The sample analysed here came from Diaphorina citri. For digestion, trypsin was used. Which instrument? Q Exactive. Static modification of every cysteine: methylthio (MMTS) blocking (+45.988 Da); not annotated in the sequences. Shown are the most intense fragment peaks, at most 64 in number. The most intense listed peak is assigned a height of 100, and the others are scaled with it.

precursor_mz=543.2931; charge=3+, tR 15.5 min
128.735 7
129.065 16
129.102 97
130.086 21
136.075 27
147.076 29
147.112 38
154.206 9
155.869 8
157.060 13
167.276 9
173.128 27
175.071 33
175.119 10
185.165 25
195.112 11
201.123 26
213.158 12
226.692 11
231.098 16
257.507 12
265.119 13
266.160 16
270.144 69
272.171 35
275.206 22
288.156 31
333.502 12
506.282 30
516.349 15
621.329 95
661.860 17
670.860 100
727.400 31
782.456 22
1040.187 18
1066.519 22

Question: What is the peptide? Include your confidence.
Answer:
- SSIVTETQHEGALKK | almost certain

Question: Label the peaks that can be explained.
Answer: 129.065 = internal GA, 129.102 = y1-H2O, 130.086 = y1-NH3, 147.076 = a2, 147.112 = y1, 157.060 = b2-H2O, 173.128 = internal SI-CO, 175.071 = b2, 185.165 = internal IV-CO, 201.123 = internal SI, 213.158 = internal IV, 231.098 = internal TE, 270.144 = b3-H2O, 275.206 = y2, 288.156 = b3, 506.282 = y9(2+), 516.349 = y5, 621.329 = y11(2+), 661.860 = y12-H2O(2+), 670.860 = y12(2+), 727.400 = y13(2+), 782.456 = y7

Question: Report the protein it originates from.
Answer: LOW QUALITY PROTEIN: titin (LOC103524768, A0A3Q0IN52), residues 1938 to 1952.

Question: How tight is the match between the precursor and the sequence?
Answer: Expected m/z 543.2932; deviation -0.1 ppm.